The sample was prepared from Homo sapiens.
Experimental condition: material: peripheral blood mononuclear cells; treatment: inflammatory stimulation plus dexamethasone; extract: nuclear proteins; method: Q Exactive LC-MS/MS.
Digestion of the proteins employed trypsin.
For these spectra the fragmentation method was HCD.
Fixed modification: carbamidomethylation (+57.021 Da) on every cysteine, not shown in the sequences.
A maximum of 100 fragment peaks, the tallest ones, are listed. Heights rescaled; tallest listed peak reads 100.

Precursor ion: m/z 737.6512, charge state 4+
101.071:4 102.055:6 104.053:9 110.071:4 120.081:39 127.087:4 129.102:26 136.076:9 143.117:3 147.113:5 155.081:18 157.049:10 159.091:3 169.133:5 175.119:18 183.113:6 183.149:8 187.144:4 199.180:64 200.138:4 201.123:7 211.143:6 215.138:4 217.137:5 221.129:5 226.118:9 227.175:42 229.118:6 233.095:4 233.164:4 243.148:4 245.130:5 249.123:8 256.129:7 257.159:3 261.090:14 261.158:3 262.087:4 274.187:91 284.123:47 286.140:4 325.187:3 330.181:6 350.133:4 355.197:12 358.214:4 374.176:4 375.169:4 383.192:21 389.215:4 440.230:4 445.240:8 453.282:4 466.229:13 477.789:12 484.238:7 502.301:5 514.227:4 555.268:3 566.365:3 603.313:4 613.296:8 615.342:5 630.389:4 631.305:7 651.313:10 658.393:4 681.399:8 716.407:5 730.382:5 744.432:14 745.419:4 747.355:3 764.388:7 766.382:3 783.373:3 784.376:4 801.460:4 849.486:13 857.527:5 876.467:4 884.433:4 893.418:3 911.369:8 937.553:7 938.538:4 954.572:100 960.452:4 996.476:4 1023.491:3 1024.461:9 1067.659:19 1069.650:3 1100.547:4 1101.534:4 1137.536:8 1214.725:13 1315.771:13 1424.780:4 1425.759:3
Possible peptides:
1. ILMEFNKM[Oxidation]NLPGEVTFLPLNKLDVR - 95%
Formula: C134H219N33O37S2; Theoretical neutral mass: 2946.5711 Da; Mass error: +1.6 ppm; Protein match: Structural maintenance of chromosomes protein 3 (SMC3, Q9UQE7); Taxon: Homo sapiens; Residues whose order the peaks leave open: E4-K7, P11-V14
Fragment ions:
102.055: Imm-E
104.053: Imm-M
120.081: Imm-F
127.087: int(PG-CO)
155.081: int(PG)
175.119: y1
183.113: int(VT-H2O)
183.149: int(LP-CO)
199.180: a2
201.123: int(VT)
211.143: int(LP)
217.137: int(LM-CO)
221.129: int(TF-CO)
227.175: b2
229.118: int(EV)
233.095: int(ME-CO)
233.164: int(FL-CO)
245.130: int(LM)
249.123: int(TF)
257.159: y2-NH3
261.090: int(ME)
261.158: int(FL)
262.087: int(M[Oxidation]N)
274.187: y2
284.123: int(PGE)
286.140: int(GEV)
325.187: int(NLP)
358.214: b3
374.176: int(LME)
375.169: int(M[Oxidation]NL)
383.192: int(PGEV)
389.215: y3
453.282: int(PLNK)
477.789: y8 2+
484.238: int(PGEVT)
502.301: y4
566.365: int(PLNKL)
630.389: y5
631.305: int(PGEVTF)
658.393: y11 2+
744.432: y6
849.486: y15 2+
857.527: y7
876.467: b7
937.553: y8-NH3
954.572: y8
1023.491: b8
1067.659: y9
1137.536: b9
1214.725: y10
1315.771: y11